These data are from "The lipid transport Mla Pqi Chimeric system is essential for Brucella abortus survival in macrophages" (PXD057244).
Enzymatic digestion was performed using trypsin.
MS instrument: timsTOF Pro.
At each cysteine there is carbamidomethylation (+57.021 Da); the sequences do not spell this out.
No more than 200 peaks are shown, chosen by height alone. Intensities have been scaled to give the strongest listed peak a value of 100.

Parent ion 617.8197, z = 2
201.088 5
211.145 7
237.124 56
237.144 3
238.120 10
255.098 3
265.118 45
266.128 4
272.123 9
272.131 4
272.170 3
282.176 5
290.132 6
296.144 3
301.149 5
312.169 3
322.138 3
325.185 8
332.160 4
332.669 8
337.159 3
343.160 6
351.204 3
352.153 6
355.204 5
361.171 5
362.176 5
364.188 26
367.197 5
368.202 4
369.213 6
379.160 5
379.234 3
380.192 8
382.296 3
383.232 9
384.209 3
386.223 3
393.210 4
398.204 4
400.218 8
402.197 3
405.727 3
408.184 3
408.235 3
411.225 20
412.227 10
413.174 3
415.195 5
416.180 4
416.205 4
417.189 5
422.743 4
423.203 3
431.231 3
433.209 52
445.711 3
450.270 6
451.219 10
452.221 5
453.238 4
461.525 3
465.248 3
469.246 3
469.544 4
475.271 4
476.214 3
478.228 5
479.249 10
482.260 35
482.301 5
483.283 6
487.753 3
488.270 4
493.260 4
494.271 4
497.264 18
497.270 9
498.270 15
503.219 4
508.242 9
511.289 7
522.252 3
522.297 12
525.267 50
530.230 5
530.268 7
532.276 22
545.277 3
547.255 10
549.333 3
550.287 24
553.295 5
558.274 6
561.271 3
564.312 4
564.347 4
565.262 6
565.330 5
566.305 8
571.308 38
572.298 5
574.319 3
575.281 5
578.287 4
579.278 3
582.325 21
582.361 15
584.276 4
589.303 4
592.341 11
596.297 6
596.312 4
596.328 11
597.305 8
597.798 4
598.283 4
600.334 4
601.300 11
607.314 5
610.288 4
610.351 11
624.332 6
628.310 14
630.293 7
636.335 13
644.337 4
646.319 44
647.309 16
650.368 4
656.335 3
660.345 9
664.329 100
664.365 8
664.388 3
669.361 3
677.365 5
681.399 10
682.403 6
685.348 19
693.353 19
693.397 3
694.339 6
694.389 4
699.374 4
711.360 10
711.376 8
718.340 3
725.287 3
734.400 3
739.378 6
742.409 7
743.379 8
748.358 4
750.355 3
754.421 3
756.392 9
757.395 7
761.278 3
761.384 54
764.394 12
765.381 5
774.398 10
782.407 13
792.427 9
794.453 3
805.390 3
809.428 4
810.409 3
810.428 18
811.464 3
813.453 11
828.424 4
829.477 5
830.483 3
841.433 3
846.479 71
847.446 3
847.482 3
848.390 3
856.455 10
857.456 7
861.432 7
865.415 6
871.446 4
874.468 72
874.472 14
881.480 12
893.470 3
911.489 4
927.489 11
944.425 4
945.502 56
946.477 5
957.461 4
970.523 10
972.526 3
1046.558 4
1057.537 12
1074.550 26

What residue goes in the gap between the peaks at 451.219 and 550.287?
A difference of 99.068 is observed; it matches valine (V), residue mass 99.068.

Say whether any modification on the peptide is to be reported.
Modifications to report: none.

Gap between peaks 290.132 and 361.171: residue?
The two peaks differ by 71.039; this matches alanine (A), residue mass 71.037.

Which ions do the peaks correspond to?
201.088  internal AE
211.145  internal PI
237.124  a2
265.118  b2
272.123  y3-18
290.132  y3
301.149  internal SVN
325.185  internal NPI
343.160  y4-18
361.171  y4
364.188  b3
398.204  internal SVNP
400.218  internal VSVN
411.225  internal PIAE
412.227  internal PIAE+i
433.209  b4-18
451.219  b4
452.221  b4+i
482.260  internal PIAEA
532.276  b5-18
550.287  b5
553.295  y6-18
571.308  y6
636.335  a6
646.319  b6-18
647.309  b6-17
664.329  b6
685.348  y7
743.379  b7-18
761.384  b7
856.455  b8-18
857.456  b8-18+i
871.446  y9
874.468  b8
927.489  b9-18
945.502  b9
970.523  y10
1046.558  a10
1074.550  b10

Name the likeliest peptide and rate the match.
{"TYVSVNPIAEAA": "99%"}